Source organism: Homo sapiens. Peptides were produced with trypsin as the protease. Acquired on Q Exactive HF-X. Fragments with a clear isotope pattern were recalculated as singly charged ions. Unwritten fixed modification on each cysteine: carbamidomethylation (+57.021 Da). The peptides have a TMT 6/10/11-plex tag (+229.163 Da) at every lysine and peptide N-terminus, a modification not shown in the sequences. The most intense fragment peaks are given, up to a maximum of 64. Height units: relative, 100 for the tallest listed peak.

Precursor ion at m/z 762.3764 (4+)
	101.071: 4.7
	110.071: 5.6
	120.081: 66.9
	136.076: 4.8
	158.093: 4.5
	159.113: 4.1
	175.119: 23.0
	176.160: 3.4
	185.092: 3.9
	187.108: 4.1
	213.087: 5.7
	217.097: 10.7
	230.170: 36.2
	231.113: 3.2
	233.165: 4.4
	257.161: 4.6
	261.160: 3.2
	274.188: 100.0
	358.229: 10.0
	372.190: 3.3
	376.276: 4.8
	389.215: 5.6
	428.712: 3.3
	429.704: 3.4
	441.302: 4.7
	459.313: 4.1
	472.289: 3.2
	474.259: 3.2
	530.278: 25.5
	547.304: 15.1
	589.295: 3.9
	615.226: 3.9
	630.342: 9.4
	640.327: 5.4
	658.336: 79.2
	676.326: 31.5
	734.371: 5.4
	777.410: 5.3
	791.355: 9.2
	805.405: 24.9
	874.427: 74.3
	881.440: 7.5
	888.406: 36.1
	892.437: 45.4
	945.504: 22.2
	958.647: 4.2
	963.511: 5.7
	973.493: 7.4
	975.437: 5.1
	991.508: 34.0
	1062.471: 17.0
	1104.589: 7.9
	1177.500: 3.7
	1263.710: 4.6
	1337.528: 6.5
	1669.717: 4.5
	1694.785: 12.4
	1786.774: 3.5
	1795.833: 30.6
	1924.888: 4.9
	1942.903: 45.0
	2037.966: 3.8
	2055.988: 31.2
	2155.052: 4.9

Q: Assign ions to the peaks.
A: 101.07 imm. Q, 120.08 imm. F, 158.09 y1-NH3, 159.11 internal SV-CO, 175.12 y1, 185.09 internal SP, 187.11 internal SV, 213.09 internal PD, 230.17 intact tag, 233.17 internal LF-CO, 257.16 y2-NH3, 261.16 internal LF, 274.19 y2, 358.23 b1, 372.19 y3-NH3, 389.22 y3, 441.30 internal TK-H2O, 459.31 internal TK, 530.28 b3, 589.30 y5, 615.23 internal PDSAED, 630.34 a4, 640.33 b4-H2O, 658.34 b4, 676.33 y6, 734.37 internal TKCD, 777.41 a5, 791.36 y7, 805.41 b5, 874.43 b6-H2O, 888.41 y8, 892.44 b6, 963.51 a7, 973.49 b7-H2O, 975.44 y9, 991.51 b7, 1062.47 y10, 1104.59 b8, 1177.50 y11, 1337.53 y12, 1694.79 y13, 1795.83 y14, 1924.89 y15-H2O, 1942.90 y15, 2037.97 y16-H2O, 2055.99 y16, 2155.05 y17

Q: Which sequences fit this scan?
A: QDGQFSVLFTKCDSSPDSAEDVR
ID confidence: 0.99

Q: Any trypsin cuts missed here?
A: Yes, 1; the enzyme did not cut after K11.